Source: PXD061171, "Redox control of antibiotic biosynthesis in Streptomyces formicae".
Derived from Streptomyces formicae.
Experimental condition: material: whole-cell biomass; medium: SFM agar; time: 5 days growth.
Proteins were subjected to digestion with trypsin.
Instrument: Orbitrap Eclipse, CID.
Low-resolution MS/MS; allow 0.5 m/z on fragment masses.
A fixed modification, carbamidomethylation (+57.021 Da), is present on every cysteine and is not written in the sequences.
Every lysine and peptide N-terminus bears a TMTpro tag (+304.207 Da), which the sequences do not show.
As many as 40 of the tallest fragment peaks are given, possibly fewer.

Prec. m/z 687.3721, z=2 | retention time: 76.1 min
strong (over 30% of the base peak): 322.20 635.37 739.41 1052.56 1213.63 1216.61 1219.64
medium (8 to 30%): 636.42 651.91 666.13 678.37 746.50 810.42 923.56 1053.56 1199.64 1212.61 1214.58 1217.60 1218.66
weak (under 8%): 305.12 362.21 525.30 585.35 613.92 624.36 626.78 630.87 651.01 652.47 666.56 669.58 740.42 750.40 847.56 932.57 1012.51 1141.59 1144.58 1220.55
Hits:
  GYVDALEFR, probability 0.99
Calculated mass: 1372.7312 Da
Intensity explained: 59%
Cleavages seen: 8 of 8
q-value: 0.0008
Protein: DUF4097 domain-containing protein (KY5_2565, A0A291Q7X3)
Residues: 146-154
Neutral mass: 1372.730 Da
Termini: one end was not made by the enzyme
Residues whose order the peaks leave open: none
Peak annotations: y5 635.37; b4 739.41; b7 1052.56; y2 322.20; b6 923.56; b5 810.42; y5 13C 636.42; precursor-H2O(2+) 678.37; b8 1199.64; b7 13C 1053.56; b3 624.36; b2 525.30; b4 13C 740.42; y8 1012.51; y2-NH3 305.12; y6 750.40; b1 362.21